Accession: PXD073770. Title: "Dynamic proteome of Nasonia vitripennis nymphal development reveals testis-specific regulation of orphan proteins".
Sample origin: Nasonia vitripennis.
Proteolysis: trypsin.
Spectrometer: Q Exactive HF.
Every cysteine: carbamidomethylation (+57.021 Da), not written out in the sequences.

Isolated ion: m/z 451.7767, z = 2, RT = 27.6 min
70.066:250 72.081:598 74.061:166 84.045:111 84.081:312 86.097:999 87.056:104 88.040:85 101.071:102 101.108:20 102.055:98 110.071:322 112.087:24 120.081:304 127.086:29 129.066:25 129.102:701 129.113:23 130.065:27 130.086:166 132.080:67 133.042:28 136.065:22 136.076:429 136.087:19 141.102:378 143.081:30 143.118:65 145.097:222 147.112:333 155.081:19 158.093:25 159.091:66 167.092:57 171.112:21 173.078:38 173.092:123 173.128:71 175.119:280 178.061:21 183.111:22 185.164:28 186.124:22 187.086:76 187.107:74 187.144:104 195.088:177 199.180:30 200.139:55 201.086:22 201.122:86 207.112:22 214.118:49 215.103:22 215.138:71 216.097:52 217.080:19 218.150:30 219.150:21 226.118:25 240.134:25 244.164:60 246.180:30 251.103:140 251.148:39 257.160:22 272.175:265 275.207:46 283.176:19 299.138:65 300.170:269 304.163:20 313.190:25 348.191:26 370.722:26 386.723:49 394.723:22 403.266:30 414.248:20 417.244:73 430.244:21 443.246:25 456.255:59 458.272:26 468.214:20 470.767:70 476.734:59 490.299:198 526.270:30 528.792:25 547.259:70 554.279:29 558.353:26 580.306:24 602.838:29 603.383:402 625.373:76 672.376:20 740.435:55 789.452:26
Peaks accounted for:
84.081: immonium K-NH3
86.097: immonium L/I
101.108: immonium K
129.102: y1-H2O
130.086: y1-NH3
147.112: y1
159.091: immonium W
216.097: int(SGA)
257.160: int(GAK)
272.175: a2
275.207: y2
300.170: b2
386.723: y7-NH3²⁺
403.266: y4
490.299: y5
603.383: y6
789.452: y7
What it could be:
1. LWLSGAKK | 0.99
Modifications: none | Calculated mass: 901.5385 Da | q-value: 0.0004 | Taxon: Nasonia vitripennis | Precursor neutral mass: 901.539 Da